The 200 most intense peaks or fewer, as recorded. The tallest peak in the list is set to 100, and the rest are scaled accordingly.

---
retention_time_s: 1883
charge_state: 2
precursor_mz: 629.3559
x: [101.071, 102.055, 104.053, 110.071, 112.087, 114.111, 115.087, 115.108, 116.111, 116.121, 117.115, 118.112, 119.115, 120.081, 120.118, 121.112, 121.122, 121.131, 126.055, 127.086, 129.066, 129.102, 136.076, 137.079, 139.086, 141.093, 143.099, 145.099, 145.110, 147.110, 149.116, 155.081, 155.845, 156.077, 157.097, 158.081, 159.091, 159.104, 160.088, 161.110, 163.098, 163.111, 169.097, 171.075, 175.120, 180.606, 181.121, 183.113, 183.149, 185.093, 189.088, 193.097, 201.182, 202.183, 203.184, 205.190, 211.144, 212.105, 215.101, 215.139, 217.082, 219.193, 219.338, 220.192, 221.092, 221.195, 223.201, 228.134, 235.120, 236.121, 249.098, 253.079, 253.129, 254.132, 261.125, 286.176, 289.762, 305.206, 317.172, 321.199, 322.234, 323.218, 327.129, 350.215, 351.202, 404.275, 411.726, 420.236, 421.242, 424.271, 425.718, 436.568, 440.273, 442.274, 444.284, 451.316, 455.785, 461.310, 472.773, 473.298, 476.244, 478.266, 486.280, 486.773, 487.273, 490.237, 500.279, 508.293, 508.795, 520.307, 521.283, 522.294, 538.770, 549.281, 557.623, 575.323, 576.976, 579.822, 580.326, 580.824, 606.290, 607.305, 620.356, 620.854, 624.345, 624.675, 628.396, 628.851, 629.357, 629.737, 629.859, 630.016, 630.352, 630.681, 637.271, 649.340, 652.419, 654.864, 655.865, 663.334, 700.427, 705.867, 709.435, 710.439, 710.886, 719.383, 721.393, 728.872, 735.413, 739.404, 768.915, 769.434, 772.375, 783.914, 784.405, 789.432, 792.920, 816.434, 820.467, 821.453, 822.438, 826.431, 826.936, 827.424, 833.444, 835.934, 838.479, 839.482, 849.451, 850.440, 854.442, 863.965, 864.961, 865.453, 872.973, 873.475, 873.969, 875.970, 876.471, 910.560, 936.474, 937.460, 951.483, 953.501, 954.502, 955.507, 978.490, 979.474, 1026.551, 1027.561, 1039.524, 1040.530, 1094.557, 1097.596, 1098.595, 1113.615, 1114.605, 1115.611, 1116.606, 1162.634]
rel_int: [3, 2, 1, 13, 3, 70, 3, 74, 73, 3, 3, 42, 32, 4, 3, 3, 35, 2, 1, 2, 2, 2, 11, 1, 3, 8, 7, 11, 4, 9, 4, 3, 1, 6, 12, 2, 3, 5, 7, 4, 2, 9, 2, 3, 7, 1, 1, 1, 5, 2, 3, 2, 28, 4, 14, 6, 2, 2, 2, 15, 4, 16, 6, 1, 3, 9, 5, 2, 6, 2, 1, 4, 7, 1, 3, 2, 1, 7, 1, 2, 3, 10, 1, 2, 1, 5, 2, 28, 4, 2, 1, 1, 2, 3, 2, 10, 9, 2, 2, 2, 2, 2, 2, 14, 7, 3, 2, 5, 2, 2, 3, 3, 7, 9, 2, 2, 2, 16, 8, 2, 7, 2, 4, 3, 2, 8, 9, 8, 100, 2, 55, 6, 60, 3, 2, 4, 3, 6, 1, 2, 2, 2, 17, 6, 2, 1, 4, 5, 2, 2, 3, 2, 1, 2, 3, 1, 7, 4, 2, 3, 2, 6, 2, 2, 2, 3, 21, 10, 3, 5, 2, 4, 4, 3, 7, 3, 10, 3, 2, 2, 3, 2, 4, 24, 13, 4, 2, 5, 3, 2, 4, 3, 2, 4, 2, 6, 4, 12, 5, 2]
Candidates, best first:
- (+304.21)-DEGPIRAPV: 0.98
Calculated monoisotopic mass: 1256.7032 Da; Intensity explained: 47%; Bond coverage: 6 of 8; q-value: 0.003; Cleavage: one end was not made by the enzyme
Peak annotations: imm. E = 102.055, imm. R-NH3 = 112.087, tag reporter = 114.111, tag reporter = 115.108, tag reporter = 116.111, tag reporter = 116.121, tag reporter = 117.115, tag reporter = 118.112, tag reporter = 119.115, tag reporter = 120.118, tag reporter = 121.112, tag reporter = 121.122, y2 = 215.139, y3 = 286.176, b1 = 420.236, b1 13C = 421.242, y4 = 442.274, b6-NH3 2+ = 478.266, b6 2+ = 486.773, b6 2+ 13C = 487.273, a2 = 521.283, b7 2+ = 522.294, b2 = 549.281, parent-H2O 2+ = 620.356, parent-H2O 2+ 13C = 620.854, parent 2+ = 629.357, parent 2+ 13C = 629.859, y6 = 652.419, y7 = 709.435, y7 13C = 710.439, b5 = 816.434, y8-H2O = 820.467, y8-NH3 = 821.453, y8 = 838.479, y8 13C = 839.482, b7-NH3 = 1026.551, b7-NH3 13C = 1027.561

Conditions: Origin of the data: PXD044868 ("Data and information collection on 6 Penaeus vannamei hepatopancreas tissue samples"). The sample was obtained from Penaeus vannamei. Digest: trypsin. Instrument used: Q Exactive HF.